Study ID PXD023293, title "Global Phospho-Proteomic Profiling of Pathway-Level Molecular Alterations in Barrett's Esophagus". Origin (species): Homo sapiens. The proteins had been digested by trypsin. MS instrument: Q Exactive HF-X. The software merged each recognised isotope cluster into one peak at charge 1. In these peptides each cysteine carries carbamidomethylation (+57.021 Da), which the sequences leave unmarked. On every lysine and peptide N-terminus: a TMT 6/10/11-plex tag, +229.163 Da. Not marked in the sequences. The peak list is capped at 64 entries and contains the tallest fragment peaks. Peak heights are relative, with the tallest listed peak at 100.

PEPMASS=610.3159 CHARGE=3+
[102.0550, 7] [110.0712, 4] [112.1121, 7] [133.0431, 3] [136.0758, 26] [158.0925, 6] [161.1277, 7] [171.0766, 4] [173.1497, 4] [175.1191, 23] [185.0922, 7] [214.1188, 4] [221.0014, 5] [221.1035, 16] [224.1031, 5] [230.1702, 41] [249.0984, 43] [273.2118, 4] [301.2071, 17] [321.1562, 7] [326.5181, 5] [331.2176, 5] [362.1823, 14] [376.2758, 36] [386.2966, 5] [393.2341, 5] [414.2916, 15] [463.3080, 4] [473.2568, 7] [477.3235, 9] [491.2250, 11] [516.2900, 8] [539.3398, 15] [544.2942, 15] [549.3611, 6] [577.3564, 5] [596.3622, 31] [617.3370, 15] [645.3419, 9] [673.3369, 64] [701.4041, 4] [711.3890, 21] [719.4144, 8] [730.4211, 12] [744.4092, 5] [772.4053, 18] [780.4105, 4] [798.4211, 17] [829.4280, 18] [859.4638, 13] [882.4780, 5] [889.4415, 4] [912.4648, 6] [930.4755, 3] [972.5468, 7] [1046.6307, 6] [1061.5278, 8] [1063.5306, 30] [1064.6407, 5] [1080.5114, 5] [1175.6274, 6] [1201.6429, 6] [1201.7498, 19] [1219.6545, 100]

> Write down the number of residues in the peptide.
A total of 13 residues.

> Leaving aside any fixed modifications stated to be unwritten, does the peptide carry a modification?
Yes. Reportable: deamidation on N10.

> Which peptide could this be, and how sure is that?
ENAEVGTTSN[+0.9840]GYK (confidence 99%)

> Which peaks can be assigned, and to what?
imm E 102.0550, imm Y 136.0758, whole tag 230.1702, a1 331.2176, y1 376.2758, b2 473.2568, y2 539.3398, b3 544.2942, y3 596.3622, a4 645.3419, b4 673.3369, y4 711.3890, a5 744.4092, b5 772.4053, y5-18 780.4105, y5 798.4211, b6 829.4280, b7-18 912.4648, b7 930.4755

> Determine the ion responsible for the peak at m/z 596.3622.
Ion y3 is the peak at m/z 596.3622: the last 3 residues (GYK), charge 1+.

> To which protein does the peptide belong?
Desmocollin-2 (DSC2, Q02487), residues 482 to 494.